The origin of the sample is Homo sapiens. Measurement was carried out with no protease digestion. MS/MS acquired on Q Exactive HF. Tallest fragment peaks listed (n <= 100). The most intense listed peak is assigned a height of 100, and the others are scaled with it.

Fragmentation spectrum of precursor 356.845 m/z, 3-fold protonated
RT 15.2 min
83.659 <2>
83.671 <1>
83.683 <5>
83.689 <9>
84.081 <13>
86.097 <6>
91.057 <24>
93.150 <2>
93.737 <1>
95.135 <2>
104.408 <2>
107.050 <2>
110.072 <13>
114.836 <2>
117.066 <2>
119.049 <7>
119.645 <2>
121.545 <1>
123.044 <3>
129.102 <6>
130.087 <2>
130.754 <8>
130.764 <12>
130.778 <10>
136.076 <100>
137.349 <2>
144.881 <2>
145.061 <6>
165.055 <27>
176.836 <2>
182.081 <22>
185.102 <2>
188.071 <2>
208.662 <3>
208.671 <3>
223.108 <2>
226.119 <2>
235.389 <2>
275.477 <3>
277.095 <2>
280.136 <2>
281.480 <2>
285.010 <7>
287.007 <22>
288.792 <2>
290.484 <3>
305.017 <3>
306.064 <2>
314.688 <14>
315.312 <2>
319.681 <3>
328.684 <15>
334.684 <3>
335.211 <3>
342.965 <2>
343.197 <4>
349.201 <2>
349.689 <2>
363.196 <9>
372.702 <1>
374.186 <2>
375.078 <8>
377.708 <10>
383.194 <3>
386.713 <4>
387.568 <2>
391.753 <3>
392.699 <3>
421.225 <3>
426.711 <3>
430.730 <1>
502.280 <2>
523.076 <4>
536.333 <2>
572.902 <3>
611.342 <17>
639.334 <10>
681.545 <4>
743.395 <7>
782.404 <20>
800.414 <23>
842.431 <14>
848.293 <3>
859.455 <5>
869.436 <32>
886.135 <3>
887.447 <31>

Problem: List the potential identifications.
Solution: KRFSHSGSY
Probability correct: 95%
Close rivals: none

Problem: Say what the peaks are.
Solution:
84.081: imm. K-NH3
110.072: imm. H
117.066: internal SG-CO
136.076: imm. Y
145.061: internal SG
182.081: y1
319.681: b5-H2O 2+
328.684: b5 2+
363.196: b6-H2O 2+
502.280: b4-NH3
639.334: b5-NH3
743.395: b6
782.404: b7-H2O
800.414: b7
859.455: a8
869.436: b8-H2O
887.447: b8

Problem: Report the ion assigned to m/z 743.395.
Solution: Identity of m/z 743.395: b6 - the first 6 residues (KRFSHS), charge 1+.

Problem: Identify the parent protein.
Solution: Zinc finger E-box-binding homeobox 1 (ZEB1, P37275), residues 275 to 283; it is shared, with other genes numbering 1.

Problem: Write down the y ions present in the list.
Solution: y1.